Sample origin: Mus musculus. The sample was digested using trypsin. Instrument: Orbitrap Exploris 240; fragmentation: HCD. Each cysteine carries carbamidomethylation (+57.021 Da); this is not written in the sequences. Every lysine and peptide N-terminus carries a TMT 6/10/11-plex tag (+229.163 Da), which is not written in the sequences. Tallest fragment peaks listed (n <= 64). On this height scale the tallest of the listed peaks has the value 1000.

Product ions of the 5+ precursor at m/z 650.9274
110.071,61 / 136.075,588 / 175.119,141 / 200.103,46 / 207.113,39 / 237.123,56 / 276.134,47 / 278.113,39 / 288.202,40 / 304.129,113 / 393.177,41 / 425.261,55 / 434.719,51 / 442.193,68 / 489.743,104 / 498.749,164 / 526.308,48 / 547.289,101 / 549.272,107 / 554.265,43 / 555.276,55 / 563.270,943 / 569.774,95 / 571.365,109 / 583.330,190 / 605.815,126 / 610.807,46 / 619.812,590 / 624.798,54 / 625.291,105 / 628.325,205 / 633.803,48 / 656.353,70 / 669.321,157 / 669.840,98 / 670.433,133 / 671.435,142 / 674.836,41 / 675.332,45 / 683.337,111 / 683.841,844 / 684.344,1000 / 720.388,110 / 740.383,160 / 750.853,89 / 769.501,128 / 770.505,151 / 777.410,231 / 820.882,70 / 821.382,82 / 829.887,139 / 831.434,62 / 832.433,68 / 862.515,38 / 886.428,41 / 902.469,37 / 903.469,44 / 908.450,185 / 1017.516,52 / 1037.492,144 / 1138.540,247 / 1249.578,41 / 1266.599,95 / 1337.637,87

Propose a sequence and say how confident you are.
WMHPSQELQIIGTYAQTEMGHGTHLR
Confidence: 99%

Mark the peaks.
y1 = 175.119 | y2 = 288.202 | y3 = 425.261 | y4 = 526.308 | y5 = 583.330 | y6 = 720.388 | y7 = 777.410 | y8 = 908.450 | y9 = 1037.492 | y10 = 1138.540 | y10++ = 569.774 | y11 = 1266.599 | y11++ = 633.803 | y12 = 1337.637 | y12++ = 669.321 | y13++ = 750.853 | y15++ = 829.887 | y16++ = 886.428 | b2 = 547.289 | b3 = 684.344 | b5++ = 434.719 | b6++ = 498.749 | b7++ = 563.270 | b8++ = 619.812 | b9++ = 683.841 | b10++ = 740.383 | y11-NH3 = 1249.578 | y11-H2O++ = 624.798 | y11-NH3++ = 625.291 | y15-H2O++ = 820.882 | y15-NH3++ = 821.382 | b6-H2O++ = 489.743 | b7-H2O++ = 554.265 | b8-H2O++ = 610.807 | b9-H2O++ = 674.836 | b9-NH3++ = 675.332 | a3 = 656.353 | internal AQ = 200.103 | internal GTYA = 393.177 | internal PSQE = 442.193 | internal PSQEL = 555.276 | internal PSQELQ = 683.337 | H immonium = 110.071 | Y immonium = 136.075

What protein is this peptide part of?
Peroxisomal acyl-coenzyme A oxidase 1 (Acox1, Q9R0H0), residues 123 to 148.

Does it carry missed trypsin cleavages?
Zero missed sites.

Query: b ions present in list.
b2, b3, b5, b6, b7, b8, b9 and b10.

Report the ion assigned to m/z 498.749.
The peak at m/z 498.749 is the ion b6++, which here means the first 6 residues (WMHPSQ), charge 2+.